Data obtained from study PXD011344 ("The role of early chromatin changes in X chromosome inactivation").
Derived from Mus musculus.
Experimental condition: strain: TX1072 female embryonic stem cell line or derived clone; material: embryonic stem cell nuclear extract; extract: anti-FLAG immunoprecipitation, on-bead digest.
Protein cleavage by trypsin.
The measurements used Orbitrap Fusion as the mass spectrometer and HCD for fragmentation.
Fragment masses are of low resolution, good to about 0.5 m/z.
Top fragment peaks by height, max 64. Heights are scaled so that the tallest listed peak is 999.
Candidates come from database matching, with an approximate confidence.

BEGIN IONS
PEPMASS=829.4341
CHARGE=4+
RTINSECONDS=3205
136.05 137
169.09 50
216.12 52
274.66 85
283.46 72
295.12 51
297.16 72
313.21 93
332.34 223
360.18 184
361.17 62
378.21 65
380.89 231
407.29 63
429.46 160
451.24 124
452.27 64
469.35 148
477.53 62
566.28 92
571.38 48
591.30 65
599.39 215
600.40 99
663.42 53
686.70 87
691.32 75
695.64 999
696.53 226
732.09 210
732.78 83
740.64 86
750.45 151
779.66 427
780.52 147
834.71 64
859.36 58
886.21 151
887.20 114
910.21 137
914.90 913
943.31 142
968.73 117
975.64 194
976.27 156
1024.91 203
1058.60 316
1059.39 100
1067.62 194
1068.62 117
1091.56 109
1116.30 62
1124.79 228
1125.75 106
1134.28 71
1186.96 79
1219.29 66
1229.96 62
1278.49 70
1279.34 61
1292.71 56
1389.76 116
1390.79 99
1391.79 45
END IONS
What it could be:
  PAQATPPPPPLPSQYSQPAPPLSSSSLHIHSK | almost certain, 99%
Theoretical neutral mass: 3313.7095 Da | Precursor mass error: -0.7 ppm | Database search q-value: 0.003 | Neutral mass: 3313.707 Da | Residues whose order the peaks leave open: P1-A2, A4-T5, P10-L11, P12-Q14, Y15-Q17, P18-A19, P21-K32
Matched peaks: 1292.71 is y12 | 1389.76 is y13 | 695.64 is y13 2+ | 779.66 is y15 2+ | 968.73 is y18 2+ | 1124.79 is y21 2+ | 1229.96 is y23 2+ | 1278.49 is y24 2+ | 169.09 is b2 | 297.16 is b3 | 469.35 is b5 | 566.28 is b6 | 663.42 is b7 | 332.34 is b7 2+ | 380.89 is b8 2+ | 429.46 is b9 2+ | 1067.62 is b11 | 216.12 is y2-H2O | 451.24 is b5-H2O | 136.05 is imm(Y) | 1068.62 is b11 isotope | 1390.79 is y13 isotope